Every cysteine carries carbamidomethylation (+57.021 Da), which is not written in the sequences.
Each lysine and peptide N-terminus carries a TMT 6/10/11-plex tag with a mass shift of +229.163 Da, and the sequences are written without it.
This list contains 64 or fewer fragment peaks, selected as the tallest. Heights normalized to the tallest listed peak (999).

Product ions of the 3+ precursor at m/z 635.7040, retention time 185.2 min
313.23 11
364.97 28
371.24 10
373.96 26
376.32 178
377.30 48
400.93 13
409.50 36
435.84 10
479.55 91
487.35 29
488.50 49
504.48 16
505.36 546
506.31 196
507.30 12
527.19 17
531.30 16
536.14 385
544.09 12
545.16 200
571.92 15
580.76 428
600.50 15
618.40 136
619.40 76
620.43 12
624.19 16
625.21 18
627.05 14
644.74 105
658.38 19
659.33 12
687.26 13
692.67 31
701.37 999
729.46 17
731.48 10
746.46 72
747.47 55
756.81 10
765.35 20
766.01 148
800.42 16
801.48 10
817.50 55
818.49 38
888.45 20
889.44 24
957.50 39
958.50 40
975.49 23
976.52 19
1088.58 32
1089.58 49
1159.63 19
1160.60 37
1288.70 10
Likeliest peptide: IDSLTESIAQLEK
Certainty: 99%
Mods: only the fixed ones
Error: +1.6 ppm
Share of listed intensity explained: 80%
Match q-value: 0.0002
From protein: Progesterone-induced-blocking factor 1 (PIBF1, Q8WXW3)
Protein's organism: Homo sapiens
Stretches of unproven order: I1-E6
Ions assigned: y4++ = 373.96 | y1 = 376.32 | y1 M+1 = 377.30 | b7-H2O++ = 479.55 | y2-H2O = 487.35 | b7++ = 488.50 | y2 = 505.36 | y2 M+1 = 506.31 | b8-H2O++ = 536.14 | b8++ or b3 = 545.16 | b9++ = 580.76 | y3 = 618.40 | b10++ = 644.74 | b11++ = 701.37 | y4 = 746.46 | b12++ = 765.35 | y5 = 817.50 | b6 = 888.45 | b7-H2O = 957.50 | b7 = 975.49 | b8 = 1088.58 | b9 = 1159.63

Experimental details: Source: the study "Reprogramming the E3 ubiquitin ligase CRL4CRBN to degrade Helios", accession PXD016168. Species of origin: Homo sapiens. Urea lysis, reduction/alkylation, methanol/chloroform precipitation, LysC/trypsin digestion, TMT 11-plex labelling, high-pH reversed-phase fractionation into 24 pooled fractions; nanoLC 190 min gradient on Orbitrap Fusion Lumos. Experimental condition: run type: fraction series; strain: Jurkat; material: cells; health: T-cell acute lymphoblastic leukemia cell line; time: 4 hours; tmt channels: vehicle (DMSO) x3, ALV1 1 µM, ALV2 1 µM; fraction: 5. Enzymatic digestion was performed using trypsin. Spectra were recorded on Orbitrap Fusion Lumos using CID fragmentation. Fragment masses are of low resolution, good to about 0.5 m/z.